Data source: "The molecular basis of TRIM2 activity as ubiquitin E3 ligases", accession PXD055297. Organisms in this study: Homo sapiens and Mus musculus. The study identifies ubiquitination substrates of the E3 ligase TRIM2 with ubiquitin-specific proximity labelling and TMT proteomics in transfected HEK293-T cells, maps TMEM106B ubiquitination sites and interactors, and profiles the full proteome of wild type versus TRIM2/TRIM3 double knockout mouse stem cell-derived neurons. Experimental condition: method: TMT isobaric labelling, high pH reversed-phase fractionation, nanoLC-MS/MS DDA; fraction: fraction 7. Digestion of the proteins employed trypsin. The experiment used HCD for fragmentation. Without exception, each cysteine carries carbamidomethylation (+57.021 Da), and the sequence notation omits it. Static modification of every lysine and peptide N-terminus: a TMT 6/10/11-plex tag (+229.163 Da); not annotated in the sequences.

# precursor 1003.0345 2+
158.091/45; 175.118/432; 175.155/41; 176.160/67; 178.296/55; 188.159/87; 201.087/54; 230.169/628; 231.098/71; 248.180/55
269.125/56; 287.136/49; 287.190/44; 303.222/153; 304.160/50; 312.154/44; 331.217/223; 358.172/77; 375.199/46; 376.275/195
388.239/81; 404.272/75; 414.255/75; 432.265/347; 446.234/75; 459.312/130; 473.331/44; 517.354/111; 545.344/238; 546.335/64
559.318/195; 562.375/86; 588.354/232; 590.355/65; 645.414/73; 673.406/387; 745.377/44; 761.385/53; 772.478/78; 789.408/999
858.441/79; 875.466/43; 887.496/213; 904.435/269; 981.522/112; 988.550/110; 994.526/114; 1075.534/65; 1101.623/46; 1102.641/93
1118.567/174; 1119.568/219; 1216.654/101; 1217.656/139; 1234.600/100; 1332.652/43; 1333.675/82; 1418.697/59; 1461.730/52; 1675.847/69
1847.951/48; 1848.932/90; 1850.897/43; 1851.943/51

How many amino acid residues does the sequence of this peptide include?
The peptide has 16 residues.

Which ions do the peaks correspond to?
y1 +R = 175.118, y2 +E = 304.160, y3 +A = 375.199, y4 +A = 446.234, y5 +L = 559.318, y7 +TE = 789.408, y8 +N[Deamidated] = 904.435, y10 +TL = 1118.567, y12 +VD = 1332.652, b1 +T = 331.217, b2 +T = 432.265, b3 +L = 545.344, b4 +Q = 673.406, b5 +V = 772.478, b6 +D = 887.496, b7 +T = 988.550, b8 +L = 1101.623, b9 +N[Deamidated] = 1216.654, y1-NH3 = 158.091, y2-NH3 = 287.136, y3-NH3 = 358.172, b2-H2O = 414.255, a1 = 303.222, a2 = 404.272, a3 = 517.354, a4 = 645.414, prec-NH3^2 = 994.526, int(AE) = 201.087, int(TE) = 231.098, intact tag = 230.169, y10 isotope = 1119.568, b9 isotope = 1217.656

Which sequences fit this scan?
TTLQVDTLN[Deamidated]TELAAER (0.99)

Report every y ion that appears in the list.
y1, y2, y3, y4, y5, y7, y8, y10 and y12.

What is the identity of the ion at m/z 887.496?
Identity of m/z 887.496: b6 - the first 6 residues (TTLQVD), charge 1+.